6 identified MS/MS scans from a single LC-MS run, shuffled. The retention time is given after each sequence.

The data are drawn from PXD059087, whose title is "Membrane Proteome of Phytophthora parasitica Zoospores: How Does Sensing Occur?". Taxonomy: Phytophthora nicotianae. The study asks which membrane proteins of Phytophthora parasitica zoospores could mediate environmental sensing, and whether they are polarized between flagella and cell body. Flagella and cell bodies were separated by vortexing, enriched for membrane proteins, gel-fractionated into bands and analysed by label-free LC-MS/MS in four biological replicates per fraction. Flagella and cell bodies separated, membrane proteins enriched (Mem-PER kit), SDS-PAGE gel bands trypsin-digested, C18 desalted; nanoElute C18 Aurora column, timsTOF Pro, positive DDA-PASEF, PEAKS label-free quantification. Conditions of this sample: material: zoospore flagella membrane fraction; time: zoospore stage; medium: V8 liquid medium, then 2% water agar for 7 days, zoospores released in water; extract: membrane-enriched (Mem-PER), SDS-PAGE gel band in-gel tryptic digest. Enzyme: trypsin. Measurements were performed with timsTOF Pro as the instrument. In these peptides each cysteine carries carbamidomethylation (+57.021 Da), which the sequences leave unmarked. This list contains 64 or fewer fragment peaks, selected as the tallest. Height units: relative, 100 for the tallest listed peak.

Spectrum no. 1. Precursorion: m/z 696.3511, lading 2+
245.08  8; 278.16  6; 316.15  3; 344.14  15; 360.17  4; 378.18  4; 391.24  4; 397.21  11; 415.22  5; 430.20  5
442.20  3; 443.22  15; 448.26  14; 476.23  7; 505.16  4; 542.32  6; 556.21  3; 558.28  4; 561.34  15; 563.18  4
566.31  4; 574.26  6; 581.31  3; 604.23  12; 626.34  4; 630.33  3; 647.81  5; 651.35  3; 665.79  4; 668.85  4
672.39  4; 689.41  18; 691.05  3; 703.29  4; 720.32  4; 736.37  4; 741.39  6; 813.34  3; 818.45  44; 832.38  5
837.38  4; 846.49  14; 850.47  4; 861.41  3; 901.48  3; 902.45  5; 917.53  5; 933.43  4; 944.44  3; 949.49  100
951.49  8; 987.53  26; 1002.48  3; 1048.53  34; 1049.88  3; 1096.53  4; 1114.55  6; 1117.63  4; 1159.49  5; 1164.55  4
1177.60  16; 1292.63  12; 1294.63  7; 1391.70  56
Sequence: VDEVMEQLGLMK (firm, 99%)
Fragment assignments:
245.08  8 <int. DE>; 278.16  6 <y2>; 316.15  3 <a3>; 344.14  15 <b3>; 360.17  4 <unassigned>; 378.18  4 <unassigned>; 391.24  4 <y3>; 397.21  11 <unassigned>; 415.22  5 <a4>; 430.20  5 <unassigned>
442.20  3 <unassigned>; 443.22  15 <b4>; 448.26  14 <y4>; 476.23  7 <unassigned>; 505.16  4 <unassigned>; 542.32  6 <unassigned>; 556.21  3 <unassigned>; 558.28  4 <unassigned>; 561.34  15 <y5>; 563.18  4 <unassigned>
566.31  4 <unassigned>; 574.26  6 <b5>; 581.31  3 <unassigned>; 604.23  12 <unassigned>; 626.34  4 <unassigned>; 630.33  3 <unassigned>; 647.81  5 <unassigned>; 651.35  3 <unassigned>; 665.79  4 <unassigned>; 668.85  4 <unassigned>
672.39  4 <y6-17>; 689.41  18 <y6>; 691.05  3 <unassigned>; 703.29  4 <b6>; 720.32  4 <unassigned>; 736.37  4 <unassigned>; 741.39  6 <unassigned>; 813.34  3 <b7-18>; 818.45  44 <y7>; 832.38  5 <unassigned>
837.38  4 <unassigned>; 846.49  14 <unassigned>; 850.47  4 <unassigned>; 861.41  3 <unassigned>; 901.48  3 <unassigned>; 902.45  5 <unassigned>; 917.53  5 <unassigned>; 933.43  4 <unassigned>; 944.44  3 <b8>; 949.49  100 <y8>
951.49  8 <unassigned>; 987.53  26 <unassigned>; 1002.48  3 <unassigned>; 1048.53  34 <unassigned>; 1049.88  3 <unassigned>; 1096.53  4 <b10-18>; 1114.55  6 <b10>; 1117.63  4 <unassigned>; 1159.49  5 <unassigned>; 1164.55  4 <unassigned>
1177.60  16 <y10>; 1292.63  12 <y11>; 1294.63  7 <unassigned>; 1391.70  56 <p>
Recorded at 32.9 min

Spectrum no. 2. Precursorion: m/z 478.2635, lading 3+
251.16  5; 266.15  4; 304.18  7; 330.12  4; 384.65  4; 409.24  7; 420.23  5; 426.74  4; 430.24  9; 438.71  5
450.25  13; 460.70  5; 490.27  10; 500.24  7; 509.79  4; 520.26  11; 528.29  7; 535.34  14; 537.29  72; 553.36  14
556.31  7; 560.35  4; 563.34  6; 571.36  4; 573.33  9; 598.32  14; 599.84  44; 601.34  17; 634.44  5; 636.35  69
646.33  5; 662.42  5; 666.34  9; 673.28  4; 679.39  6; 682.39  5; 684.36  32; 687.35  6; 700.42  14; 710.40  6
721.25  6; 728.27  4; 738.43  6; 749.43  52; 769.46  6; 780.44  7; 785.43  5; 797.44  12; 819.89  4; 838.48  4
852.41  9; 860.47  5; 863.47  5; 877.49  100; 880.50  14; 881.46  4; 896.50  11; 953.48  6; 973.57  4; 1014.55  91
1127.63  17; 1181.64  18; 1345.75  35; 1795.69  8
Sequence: SFALHQIVQYAR (firm, 99%)
Fragment assignments:
251.16  5 <unassigned>; 266.15  4 <unassigned>; 304.18  7 <unassigned>; 330.12  4 <unassigned>; 384.65  4 <unassigned>; 409.24  7 <unassigned>; 420.23  5 <unassigned>; 426.74  4 <unassigned>; 430.24  9 <unassigned>; 438.71  5 <unassigned>
450.25  13 <int. ALHQ>; 460.70  5 <unassigned>; 490.27  10 <unassigned>; 500.24  7 <unassigned>; 509.79  4 <unassigned>; 520.26  11 <y4-17>; 528.29  7 <unassigned>; 535.34  14 <unassigned>; 537.29  72 <y4>; 553.36  14 <unassigned>
556.31  7 <unassigned>; 560.35  4 <unassigned>; 563.34  6 <unassigned>; 571.36  4 <unassigned>; 573.33  9 <unassigned>; 598.32  14 <unassigned>; 599.84  44 <y10^2>; 601.34  17 <unassigned>; 634.44  5 <unassigned>; 636.35  69 <y5>
646.33  5 <unassigned>; 662.42  5 <unassigned>; 666.34  9 <b6-18>; 673.28  4 <unassigned>; 679.39  6 <unassigned>; 682.39  5 <unassigned>; 684.36  32 <b6>; 687.35  6 <unassigned>; 700.42  14 <unassigned>; 710.40  6 <unassigned>
721.25  6 <unassigned>; 728.27  4 <unassigned>; 738.43  6 <unassigned>; 749.43  52 <y6>; 769.46  6 <unassigned>; 780.44  7 <unassigned>; 785.43  5 <unassigned>; 797.44  12 <b7>; 819.89  4 <unassigned>; 838.48  4 <unassigned>
852.41  9 <unassigned>; 860.47  5 <y7-17>; 863.47  5 <unassigned>; 877.49  100 <y7>; 880.50  14 <unassigned>; 881.46  4 <unassigned>; 896.50  11 <b8>; 953.48  6 <unassigned>; 973.57  4 <unassigned>; 1014.55  91 <y8>
1127.63  17 <y9>; 1181.64  18 <y10-17>; 1345.75  35 <y11>; 1795.69  8 <unassigned>
Recorded at 26.2 min

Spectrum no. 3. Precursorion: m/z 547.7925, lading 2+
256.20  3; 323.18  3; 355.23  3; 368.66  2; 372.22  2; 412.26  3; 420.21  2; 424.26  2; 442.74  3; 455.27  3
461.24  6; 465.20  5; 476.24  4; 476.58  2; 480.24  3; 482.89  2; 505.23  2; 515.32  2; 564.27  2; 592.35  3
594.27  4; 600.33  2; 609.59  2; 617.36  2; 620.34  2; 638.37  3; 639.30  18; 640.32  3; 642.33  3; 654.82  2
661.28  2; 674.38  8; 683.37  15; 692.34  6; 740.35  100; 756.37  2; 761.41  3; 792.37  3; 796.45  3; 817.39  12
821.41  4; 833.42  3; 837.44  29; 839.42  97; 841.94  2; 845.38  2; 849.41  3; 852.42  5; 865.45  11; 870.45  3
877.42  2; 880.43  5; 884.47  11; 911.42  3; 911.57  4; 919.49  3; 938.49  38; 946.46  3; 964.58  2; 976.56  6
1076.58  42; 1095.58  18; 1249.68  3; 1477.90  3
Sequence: GVVVTYEAEK (firm, 99%)
Fragment assignments:
256.20  3 <unassigned>; 323.18  3 <unassigned>; 355.23  3 <b4>; 368.66  2 <unassigned>; 372.22  2 <unassigned>; 412.26  3 <unassigned>; 420.21  2 <y7^2>; 424.26  2 <unassigned>; 442.74  3 <unassigned>; 455.27  3 <unassigned>
461.24  6 <unassigned>; 465.20  5 <int. TYEA>; 476.24  4 <y4>; 476.58  2 <unassigned>; 480.24  3 <unassigned>; 482.89  2 <unassigned>; 505.23  2 <unassigned>; 515.32  2 <unassigned>; 564.27  2 <unassigned>; 592.35  3 <unassigned>
594.27  4 <unassigned>; 600.33  2 <unassigned>; 609.59  2 <unassigned>; 617.36  2 <unassigned>; 620.34  2 <unassigned>; 638.37  3 <unassigned>; 639.30  18 <y5>; 640.32  3 <unassigned>; 642.33  3 <unassigned>; 654.82  2 <unassigned>
661.28  2 <unassigned>; 674.38  8 <unassigned>; 683.37  15 <unassigned>; 692.34  6 <unassigned>; 740.35  100 <y6>; 756.37  2 <unassigned>; 761.41  3 <unassigned>; 792.37  3 <unassigned>; 796.45  3 <unassigned>; 817.39  12 <unassigned>
821.41  4 <y7-18>; 833.42  3 <unassigned>; 837.44  29 <unassigned>; 839.42  97 <y7>; 841.94  2 <unassigned>; 845.38  2 <unassigned>; 849.41  3 <unassigned>; 852.42  5 <unassigned>; 865.45  11 <unassigned>; 870.45  3 <unassigned>
877.42  2 <unassigned>; 880.43  5 <unassigned>; 884.47  11 <unassigned>; 911.42  3 <unassigned>; 911.57  4 <unassigned>; 919.49  3 <unassigned>; 938.49  38 <y8>; 946.46  3 <unassigned>; 964.58  2 <unassigned>; 976.56  6 <unassigned>
1076.58  42 <unassigned>; 1095.58  18 <unassigned>; 1249.68  3 <unassigned>; 1477.90  3 <unassigned>
Recorded at 14.0 min

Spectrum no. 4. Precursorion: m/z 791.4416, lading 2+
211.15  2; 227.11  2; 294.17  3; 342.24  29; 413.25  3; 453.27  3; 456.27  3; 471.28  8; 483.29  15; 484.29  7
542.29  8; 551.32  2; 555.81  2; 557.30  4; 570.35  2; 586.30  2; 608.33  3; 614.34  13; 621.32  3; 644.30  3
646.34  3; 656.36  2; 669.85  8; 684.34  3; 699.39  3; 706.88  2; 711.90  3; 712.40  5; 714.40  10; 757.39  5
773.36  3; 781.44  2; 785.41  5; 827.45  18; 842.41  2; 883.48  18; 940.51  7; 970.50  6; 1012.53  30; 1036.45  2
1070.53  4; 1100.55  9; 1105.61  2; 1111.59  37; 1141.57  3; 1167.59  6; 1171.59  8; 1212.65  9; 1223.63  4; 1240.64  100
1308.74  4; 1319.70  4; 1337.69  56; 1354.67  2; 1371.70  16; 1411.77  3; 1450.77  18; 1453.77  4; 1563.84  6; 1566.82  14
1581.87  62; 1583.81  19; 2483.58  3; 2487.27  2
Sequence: VAPHHIEVEVEPIL (firm, 99%)
Fragment assignments:
211.15  2 <int. PI>; 227.11  2 <unassigned>; 294.17  3 <unassigned>; 342.24  29 <y3>; 413.25  3 <unassigned>; 453.27  3 <unassigned>; 456.27  3 <unassigned>; 471.28  8 <y4>; 483.29  15 <unassigned>; 484.29  7 <unassigned>
542.29  8 <b5>; 551.32  2 <unassigned>; 555.81  2 <unassigned>; 557.30  4 <unassigned>; 570.35  2 <y5>; 586.30  2 <unassigned>; 608.33  3 <unassigned>; 614.34  13 <unassigned>; 621.32  3 <unassigned>; 644.30  3 <unassigned>
646.34  3 <unassigned>; 656.36  2 <unassigned>; 669.85  8 <unassigned>; 684.34  3 <unassigned>; 699.39  3 <y6>; 706.88  2 <unassigned>; 711.90  3 <unassigned>; 712.40  5 <unassigned>; 714.40  10 <unassigned>; 757.39  5 <unassigned>
773.36  3 <unassigned>; 781.44  2 <unassigned>; 785.41  5 <unassigned>; 827.45  18 <unassigned>; 842.41  2 <unassigned>; 883.48  18 <b8>; 940.51  7 <unassigned>; 970.50  6 <unassigned>; 1012.53  30 <b9>; 1036.45  2 <unassigned>
1070.53  4 <unassigned>; 1100.55  9 <unassigned>; 1105.61  2 <unassigned>; 1111.59  37 <b10>; 1141.57  3 <unassigned>; 1167.59  6 <unassigned>; 1171.59  8 <unassigned>; 1212.65  9 <a11>; 1223.63  4 <unassigned>; 1240.64  100 <b11>
1308.74  4 <unassigned>; 1319.70  4 <b12-18>; 1337.69  56 <b12>; 1354.67  2 <unassigned>; 1371.70  16 <unassigned>; 1411.77  3 <y12>; 1450.77  18 <b13>; 1453.77  4 <unassigned>; 1563.84  6 <unassigned>; 1566.82  14 <unassigned>
1581.87  62 <p>; 1583.81  19 <unassigned>; 2483.58  3 <unassigned>; 2487.27  2 <unassigned>
Probable co-eluting peptide: LVAEACLNVMPAAPK, 2+, precursor 792.42. Ions: 483.29 -> y5, 614.34 -> y6, 644.30 -> b6, 757.39 -> b7, 827.45 -> y8, 970.50 -> b9, 1171.59 -> y11
Recorded at 29.3 min

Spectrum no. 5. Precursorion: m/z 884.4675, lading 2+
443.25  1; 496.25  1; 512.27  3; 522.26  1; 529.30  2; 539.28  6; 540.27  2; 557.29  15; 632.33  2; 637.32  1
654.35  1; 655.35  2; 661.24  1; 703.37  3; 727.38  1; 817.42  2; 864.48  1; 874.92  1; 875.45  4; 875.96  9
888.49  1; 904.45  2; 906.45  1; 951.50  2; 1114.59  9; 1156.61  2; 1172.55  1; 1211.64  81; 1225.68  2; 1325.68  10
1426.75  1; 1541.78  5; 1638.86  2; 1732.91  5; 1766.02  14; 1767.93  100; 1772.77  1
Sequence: LLDTNPPLSNASELQR (firm, 99%)
Fragment assignments:
443.25  1 <b4>; 496.25  1 <unassigned>; 512.27  3 <unassigned>; 522.26  1 <unassigned>; 529.30  2 <a5>; 539.28  6 <b5-18>; 540.27  2 <b5-17>; 557.29  15 <b5>; 632.33  2 <y5>; 637.32  1 <b6-17>
654.35  1 <b6>; 655.35  2 <unassigned>; 661.24  1 <unassigned>; 703.37  3 <y6>; 727.38  1 <unassigned>; 817.42  2 <y7>; 864.48  1 <b8>; 874.92  1 <unassigned>; 875.45  4 <p-18^2>; 875.96  9 <p-17^2>
888.49  1 <unassigned>; 904.45  2 <y8>; 906.45  1 <unassigned>; 951.50  2 <b9>; 1114.59  9 <y10>; 1156.61  2 <unassigned>; 1172.55  1 <unassigned>; 1211.64  81 <y11>; 1225.68  2 <unassigned>; 1325.68  10 <y12>
1426.75  1 <y13>; 1541.78  5 <y14>; 1638.86  2 <unassigned>; 1732.91  5 <unassigned>; 1766.02  14 <unassigned>; 1767.93  100 <p>; 1772.77  1 <unassigned>
Recorded at 27.4 min

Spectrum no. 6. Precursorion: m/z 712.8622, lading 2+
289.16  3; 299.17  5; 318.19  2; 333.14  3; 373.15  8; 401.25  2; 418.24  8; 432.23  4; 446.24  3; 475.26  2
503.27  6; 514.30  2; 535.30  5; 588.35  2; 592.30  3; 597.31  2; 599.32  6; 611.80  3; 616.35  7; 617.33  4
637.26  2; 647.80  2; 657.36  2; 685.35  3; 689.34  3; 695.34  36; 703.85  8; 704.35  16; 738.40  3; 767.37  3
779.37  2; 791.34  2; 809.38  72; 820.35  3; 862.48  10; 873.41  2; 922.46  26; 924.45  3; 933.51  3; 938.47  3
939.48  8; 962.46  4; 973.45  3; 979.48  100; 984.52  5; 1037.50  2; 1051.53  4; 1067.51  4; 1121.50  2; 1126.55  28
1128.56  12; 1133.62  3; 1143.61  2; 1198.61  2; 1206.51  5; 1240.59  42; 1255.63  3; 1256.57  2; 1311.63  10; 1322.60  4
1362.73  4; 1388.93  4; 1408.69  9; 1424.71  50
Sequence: IANFGINCFVNR (firm, 99%)
Fragment assignments:
289.16  3 <y2>; 299.17  5 <b3>; 318.19  2 <unassigned>; 333.14  3 <unassigned>; 373.15  8 <unassigned>; 401.25  2 <unassigned>; 418.24  8 <a4>; 432.23  4 <int. NFGI>; 446.24  3 <b4>; 475.26  2 <unassigned>
503.27  6 <unassigned>; 514.30  2 <unassigned>; 535.30  5 <y4>; 588.35  2 <a6>; 592.30  3 <unassigned>; 597.31  2 <unassigned>; 599.32  6 <b6-17>; 611.80  3 <unassigned>; 616.35  7 <b6>; 617.33  4 <unassigned>
637.26  2 <unassigned>; 647.80  2 <y11-17^2>; 657.36  2 <unassigned>; 685.35  3 <unassigned>; 689.34  3 <unassigned>; 695.34  36 <y5>; 703.85  8 <p-18^2>; 704.35  16 <p-17^2>; 738.40  3 <unassigned>; 767.37  3 <unassigned>
779.37  2 <unassigned>; 791.34  2 <unassigned>; 809.38  72 <y6>; 820.35  3 <unassigned>; 862.48  10 <unassigned>; 873.41  2 <b8-17>; 922.46  26 <y7>; 924.45  3 <unassigned>; 933.51  3 <unassigned>; 938.47  3 <unassigned>
939.48  8 <unassigned>; 962.46  4 <y8-17>; 973.45  3 <unassigned>; 979.48  100 <y8>; 984.52  5 <unassigned>; 1037.50  2 <b9>; 1051.53  4 <unassigned>; 1067.51  4 <unassigned>; 1121.50  2 <unassigned>; 1126.55  28 <y9>
1128.56  12 <unassigned>; 1133.62  3 <unassigned>; 1143.61  2 <unassigned>; 1198.61  2 <unassigned>; 1206.51  5 <unassigned>; 1240.59  42 <y10>; 1255.63  3 <unassigned>; 1256.57  2 <unassigned>; 1311.63  10 <y11>; 1322.60  4 <unassigned>
1362.73  4 <unassigned>; 1388.93  4 <unassigned>; 1408.69  9 <unassigned>; 1424.71  50 <p>
Recorded at 31.3 min